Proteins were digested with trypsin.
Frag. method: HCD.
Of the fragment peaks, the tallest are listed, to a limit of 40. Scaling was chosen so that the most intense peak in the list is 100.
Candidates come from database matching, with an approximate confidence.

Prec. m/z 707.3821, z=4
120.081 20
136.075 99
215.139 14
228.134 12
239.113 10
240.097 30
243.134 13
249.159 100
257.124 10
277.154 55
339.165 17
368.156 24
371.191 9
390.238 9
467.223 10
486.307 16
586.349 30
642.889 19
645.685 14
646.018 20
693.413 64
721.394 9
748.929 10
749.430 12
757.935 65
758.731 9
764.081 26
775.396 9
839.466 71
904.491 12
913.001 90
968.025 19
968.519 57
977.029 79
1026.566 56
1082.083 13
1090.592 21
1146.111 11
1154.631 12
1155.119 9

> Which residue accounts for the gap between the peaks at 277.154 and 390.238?
Delta = 113.084; match: leucine or isoleucine (L/I) (residue mass 113.084).

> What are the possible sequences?
LYLEQQVQFYETIAEKLRQALSR (confidence 0.99)

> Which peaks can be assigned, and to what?
120.081 imm. F, 136.075 imm. Y, 215.139 int. TI, 228.134 int. QV, 243.134 int. LE, 249.159 a2, 257.124 int. QQ, 277.154 b2, 371.191 int. LEQ, 390.238 b3, 486.307 y8 2+, 586.349 y10 2+, 642.889 y11 2+, 693.413 y12 2+, 748.929 y13-H2O 2+, 749.430 y13-H2O 2+ isotope, 757.935 y13 2+, 775.396 b6, 839.466 y14 2+, 904.491 y15-NH3 2+, 913.001 y15 2+, 968.025 y16-H2O 2+, 968.519 y16-NH3 2+, 977.029 y16 2+, 1026.566 y17 2+, 1082.083 y18-NH3 2+, 1090.592 y18 2+, 1146.111 y19-NH3 2+, 1154.631 y19 2+

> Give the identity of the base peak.
At m/z 249.159: a2, corresponding to the first 2 residues (LY), charge 1+, minus CO.